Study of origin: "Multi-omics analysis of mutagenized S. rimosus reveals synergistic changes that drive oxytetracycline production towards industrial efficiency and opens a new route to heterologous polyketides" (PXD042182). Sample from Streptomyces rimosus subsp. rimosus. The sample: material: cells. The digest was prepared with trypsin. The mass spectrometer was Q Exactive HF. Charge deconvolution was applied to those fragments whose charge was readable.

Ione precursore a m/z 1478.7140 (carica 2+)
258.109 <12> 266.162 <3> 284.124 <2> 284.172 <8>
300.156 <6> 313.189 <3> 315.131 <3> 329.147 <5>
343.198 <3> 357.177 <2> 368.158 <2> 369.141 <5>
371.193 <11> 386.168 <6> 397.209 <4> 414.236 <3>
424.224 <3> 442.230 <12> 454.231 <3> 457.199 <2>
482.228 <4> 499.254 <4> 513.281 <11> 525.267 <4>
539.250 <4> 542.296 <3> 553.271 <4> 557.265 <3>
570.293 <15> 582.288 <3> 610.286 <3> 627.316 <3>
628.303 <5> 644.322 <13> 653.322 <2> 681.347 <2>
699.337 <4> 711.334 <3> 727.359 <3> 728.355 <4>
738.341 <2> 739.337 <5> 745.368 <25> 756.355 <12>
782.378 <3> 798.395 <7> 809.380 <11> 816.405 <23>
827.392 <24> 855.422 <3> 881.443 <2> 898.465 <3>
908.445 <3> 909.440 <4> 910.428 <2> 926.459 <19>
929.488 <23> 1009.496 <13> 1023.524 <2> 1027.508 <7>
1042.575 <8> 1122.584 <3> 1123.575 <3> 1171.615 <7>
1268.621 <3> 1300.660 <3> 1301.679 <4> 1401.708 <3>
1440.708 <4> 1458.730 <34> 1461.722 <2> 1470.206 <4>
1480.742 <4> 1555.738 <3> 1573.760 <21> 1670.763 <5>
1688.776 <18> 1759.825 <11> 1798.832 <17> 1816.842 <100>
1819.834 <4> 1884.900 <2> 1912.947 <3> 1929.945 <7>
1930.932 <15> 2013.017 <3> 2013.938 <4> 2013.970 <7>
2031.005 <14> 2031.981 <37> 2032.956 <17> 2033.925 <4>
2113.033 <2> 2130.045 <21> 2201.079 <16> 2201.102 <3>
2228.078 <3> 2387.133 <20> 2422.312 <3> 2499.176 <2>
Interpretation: AGELAQGEAVTIGADDGTEEILATMTQHK
Confidence: 99%
Mods: none
Monoisotopic mass: 2955.4131 Da
Precursor mass error: +0.1 ppm
Intensity explained: 76%
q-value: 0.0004
Protein: Hypoxic response protein 1 (hrp1, A0ABY3YTF8)
Protein positions: 70-98
Observed mass: 2955.413 Da
Order not shown by the fragments: A1-E3, T26-Q27, H28-K29
Peak identities: 1816.84 -> y17, 1458.73 -> y13, 745.37 -> y6, 827.39 -> b9, 816.41 -> y7, 929.49 -> y8, 2130.05 -> y20, 1573.76 -> y14, 2387.13 -> y23, 926.46 -> b10, 1688.78 -> y15, 1798.83 -> y17-H2O, 2201.08 -> y21, 1930.93 -> y18+i, 570.29 -> b6, 1009.50 -> b11-H2O, 644.32 -> y5, 756.36 -> b8, 258.11 -> b3, 442.23 -> b5, 513.28 -> y4, 371.19 -> b4, 809.38 -> b9-H2O, 1759.83 -> y16, 1042.58 -> y9, 284.17 -> y2, 798.40 -> y7-H2O, 1027.51 -> b11, 1171.62 -> y10, 1929.95 -> y18, 386.17 -> int AQGE, 300.16 -> int GEL, 1670.76 -> y15-H2O, 2013.94 -> y19-NH3, 1440.71 -> y13-H2O, 728.36 -> a8, 909.44 -> b10-NH3, 1470.21 -> precursor-NH3(2+), 1123.58 -> b12-NH3, 627.32 -> b7, 1122.58 -> b12-H2O, 343.20 -> a4, 424.22 -> b5-H2O, 414.24 -> a5, 610.29 -> b7-NH3, 908.45 -> b10-H2O, 1555.74 -> b17, 313.19 -> int LAQ, 315.13 -> int QGE, 727.36 -> y6-H2O, 1300.66 -> y11, 266.16 -> y2-H2O, 1401.71 -> y12, 898.47 -> a10, 542.30 -> a6, 738.34 -> b8-H2O, 357.18 -> int GEAV, 2113.03 -> y20-NH3